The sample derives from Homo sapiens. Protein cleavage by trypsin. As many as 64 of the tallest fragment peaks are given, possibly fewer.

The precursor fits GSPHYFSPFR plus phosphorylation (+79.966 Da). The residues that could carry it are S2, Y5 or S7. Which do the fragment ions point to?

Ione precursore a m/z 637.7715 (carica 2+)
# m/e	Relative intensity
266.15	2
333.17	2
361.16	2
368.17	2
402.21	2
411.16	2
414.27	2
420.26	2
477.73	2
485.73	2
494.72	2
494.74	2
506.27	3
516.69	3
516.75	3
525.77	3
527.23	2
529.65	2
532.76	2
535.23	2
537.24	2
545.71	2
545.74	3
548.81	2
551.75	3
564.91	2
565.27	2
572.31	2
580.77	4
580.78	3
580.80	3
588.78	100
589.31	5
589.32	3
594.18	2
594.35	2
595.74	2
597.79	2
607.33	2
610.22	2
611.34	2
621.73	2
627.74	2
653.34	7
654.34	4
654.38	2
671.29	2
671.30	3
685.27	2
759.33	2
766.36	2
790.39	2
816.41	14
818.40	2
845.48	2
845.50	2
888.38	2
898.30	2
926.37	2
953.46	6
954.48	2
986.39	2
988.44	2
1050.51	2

The fragment evidence, y8^2 at 525.77, y6 at 816.41 and y7 at 953.46, agrees with S2 but not with Y5. y5 at 653.34, y6 at 816.41 and y7 at 953.46 can be matched with the modification on S2, but not with it on S7. So it is S2: GS[Phospho]PHYFSPFR.

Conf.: firm, 99%
Labelled peaks: 361.16 b4-98, 402.21 y3-17, 506.27 y4, 516.75 y8-18^2, 525.77 y8^2, 535.23 int HYFS, 588.78 p-98^2, 653.34 y5, 671.29 b6-98, 816.41 y6, 953.46 y7, 1050.51 y8